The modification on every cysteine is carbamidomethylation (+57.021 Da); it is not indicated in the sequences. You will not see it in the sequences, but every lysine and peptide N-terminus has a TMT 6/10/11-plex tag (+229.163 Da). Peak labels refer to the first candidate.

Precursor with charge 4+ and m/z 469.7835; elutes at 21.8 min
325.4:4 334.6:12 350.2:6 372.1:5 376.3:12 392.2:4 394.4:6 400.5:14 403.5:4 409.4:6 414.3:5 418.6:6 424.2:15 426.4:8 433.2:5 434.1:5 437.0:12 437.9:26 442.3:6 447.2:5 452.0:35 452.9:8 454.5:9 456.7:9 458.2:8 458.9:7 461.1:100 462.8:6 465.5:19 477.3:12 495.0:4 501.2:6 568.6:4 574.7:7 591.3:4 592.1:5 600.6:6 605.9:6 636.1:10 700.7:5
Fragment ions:
| m/z | ion |
|---|---|
| 376.3 | y1 |
| 437.0 | b3++ |
| 465.5 | p-H2O++++ |
| 477.3 | y2 |
| 636.1 | b7++ |
Possible sequences: {"KREEPTAETK": "almost certain"}
Mods: only the fixed ones | Elemental formula: C73[13C]12H145N18[15N]3O25 | Theoretical neutral mass: 1875.1034 Da | Precursor mass error: +0.8 ppm | Share of listed intensity explained: 15% | Backbone bonds with an ion: 4 of 9 | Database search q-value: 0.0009 | Residues whose order the peaks leave open: K1-E3, E4-A7

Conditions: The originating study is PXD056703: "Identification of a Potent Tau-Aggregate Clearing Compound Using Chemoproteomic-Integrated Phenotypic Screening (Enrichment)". Species sampled: Homo sapiens. Sample conditions: strain: SH-SY5Y; material: cell lysate; extract: streptavidin enrichment of probe-labelled proteins. The digest was prepared with trypsin. Acquisition: CID on Orbitrap Fusion Lumos. Fragment masses are of low resolution, good to about 0.5 m/z.